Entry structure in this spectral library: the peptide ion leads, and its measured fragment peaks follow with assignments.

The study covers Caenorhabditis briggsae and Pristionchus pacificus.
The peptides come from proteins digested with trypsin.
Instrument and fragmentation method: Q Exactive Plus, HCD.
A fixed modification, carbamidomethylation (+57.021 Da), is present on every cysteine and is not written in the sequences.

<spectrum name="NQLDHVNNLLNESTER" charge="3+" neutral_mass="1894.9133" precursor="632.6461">
<mzs>132.077 136.076 143.118 147.113 171.149 175.119 187.144 200.140 201.123 207.113 215.140 226.082 228.135 240.135 243.109 244.093 258.145 261.159 339.202 394.175 405.210 411.197 451.196 453.725 459.708 468.221 492.242 502.255 507.738 510.766 516.250 524.763 550.283 564.290 621.284 623.812 680.338 693.335 707.347 718.296 735.327 746.298 777.851 818.899 821.392 827.412 831.383 834.394 846.437 847.436 848.412 859.382 903.427 904.434 905.435 906.441 918.410 935.432 937.450 961.489 1004.509 1031.495 1048.518 1075.542</mzs>
<intensities>9 6 16 4 4 14 17 12 4 4 9 8 9 18 16 5 6 8 8 4 5 4 10 6 18 26 22 13 7 17 8 16 4 4 26 5 10 6 5 9 100 7 5 5 7 9 7 4 5 7 53 5 5 13 22 34 6 33 5 5 4 7 30 4</intensities>
<annotation>"" "" "" "" "" "y1" "" "internal-NL-CO" "" "" "" "b2-NH3" "internal-NL" "" "b2" "internal-NE" "" "" "" "" "y3" "b7++" "" "" "b8-NH3++" "b8++" "y4" "" "" "" "b9-NH3++" "b9++" "" "" "y5" "" "" "" "b6" "y6-NH3" "y6" "" "" "y14-NH3++" "b7" "y14++" "y7-NH3" "" "" "" "y7" "" "" "" "" "" "b8-NH3" "b8" "" "y8" "" "b9-NH3" "b9" "y9"</annotation>
</spectrum>
Match confidence: confident, 99%